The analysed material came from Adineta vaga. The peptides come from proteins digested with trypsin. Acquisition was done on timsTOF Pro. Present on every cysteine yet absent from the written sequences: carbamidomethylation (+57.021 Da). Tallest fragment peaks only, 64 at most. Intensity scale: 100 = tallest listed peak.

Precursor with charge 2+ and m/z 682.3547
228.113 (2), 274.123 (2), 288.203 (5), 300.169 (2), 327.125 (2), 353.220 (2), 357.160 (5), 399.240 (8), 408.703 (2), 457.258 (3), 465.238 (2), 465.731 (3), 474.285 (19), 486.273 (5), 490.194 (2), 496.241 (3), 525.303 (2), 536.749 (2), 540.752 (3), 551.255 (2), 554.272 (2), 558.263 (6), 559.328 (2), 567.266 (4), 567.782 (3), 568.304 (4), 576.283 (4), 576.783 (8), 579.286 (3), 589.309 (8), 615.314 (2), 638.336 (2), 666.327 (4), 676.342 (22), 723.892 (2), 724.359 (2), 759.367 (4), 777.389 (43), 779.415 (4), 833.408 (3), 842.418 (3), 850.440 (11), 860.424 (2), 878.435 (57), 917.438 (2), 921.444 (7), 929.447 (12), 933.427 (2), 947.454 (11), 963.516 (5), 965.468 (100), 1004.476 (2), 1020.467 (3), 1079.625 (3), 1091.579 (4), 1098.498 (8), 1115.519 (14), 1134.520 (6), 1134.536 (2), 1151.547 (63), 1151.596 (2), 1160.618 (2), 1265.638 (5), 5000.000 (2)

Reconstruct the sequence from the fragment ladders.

Precursor neutral mass is 1362.695 Da (m/z 682.3547, charge state 2+).

Series: y; read from: C-terminus; start: water plus a proton (19.018):
y2 288.203: +269.185 = a gap, perhaps L/I + R
y3 474.285: +186.082 = W
y4 589.309: +115.024 = D
y5 676.342: +87.033 = S
y6 777.389: +101.047 = T
y7 878.435: +101.046 = T
y8 965.468: +87.033 = S
y9 1151.547: +186.079 = W
Final y -> MH+: 212.16 = a gap, perhaps L/I + V

Starting from a proton (1.007), the b series reads from the N-terminus:
b(n) 399.240: +398.233 = residues not identified by this step
b(n) 486.273: +87.033 = S

The steps fix {212.16}WSTTSDW{269.185}, where a mass stands for residues that they leave open.

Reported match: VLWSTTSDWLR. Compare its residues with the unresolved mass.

212.16 = VL (calculated 212.152)
269.185 = LR (calculated 269.185)
The peptide's calculated mass is 1362.693 Da.

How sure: 0.99
Assigned peaks: [(288.203, "y2"), (300.169, "internal LW"), (399.240, "b3"), (457.258, "y3-NH3"), (474.285, "y3"), (486.273, "b4"), (490.194, "internal TSDW"), (567.266, "y9-H2O 2+"), (576.283, "y9 2+"), (589.309, "y4"), (676.342, "y5"), (777.389, "y6"), (860.424, "y7-H2O"), (878.435, "y7"), (947.454, "y8-H2O"), (965.468, "y8"), (1134.520, "y9-NH3"), (1151.547, "y9")]